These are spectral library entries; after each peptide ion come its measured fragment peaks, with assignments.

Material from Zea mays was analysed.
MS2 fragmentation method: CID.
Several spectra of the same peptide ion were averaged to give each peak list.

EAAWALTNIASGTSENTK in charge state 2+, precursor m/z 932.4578
BEGIN PEAKS
272.118 [129] = b(3)
412.190 [117]
430.203 [138] = a(4)
440.187 [156] = b(4)-H2O
458.195 [213] = b(4)
491.236 [103] = y(4)
501.239 [139] = a(5)
511.219 [204] = b(5)-H2O
529.232 [518] = b(5)
578.268 [221] = y(5)
614.320 [121] = a(6)
624.309 [104] = b(6)-H2O
642.315 [530] = b(6)
679.316 [111] = y(6)
725.353 [181] = b(7)-H2O
736.336 [441] = y(7)
743.364 [216] = b(7)
796.888 [209] = y(15)^2
797.389 [276] = y(15)^2 13C
823.366 [673] = y(8)
832.410 [114] = y(16)^2
839.398 [126] = b(8)-H2O
840.387 [143] = b(8)-NH3
857.407 [145] = b(8)
894.403 [999] = y(9)
914.440 [52]
914.937 [91]
923.440 [238] = p-H2O^2
923.938 [365] = p-NH3^2
952.479 [87] = b(9)-H2O
953.469 [110] = b(9)-NH3
970.485 [301] = b(9)
1007.486 [279] = y(10)
1041.524 [208] = b(10)
1121.530 [360] = y(11)
1128.549 [60] = b(11)
1205.552 [61] = y(12)-NH3
1222.574 [478] = y(12)
1335.659 [228] = y(13)
1406.701 [110] = y(14)
1407.698 [171] = y(14) 13C
END PEAKS
Certainty: high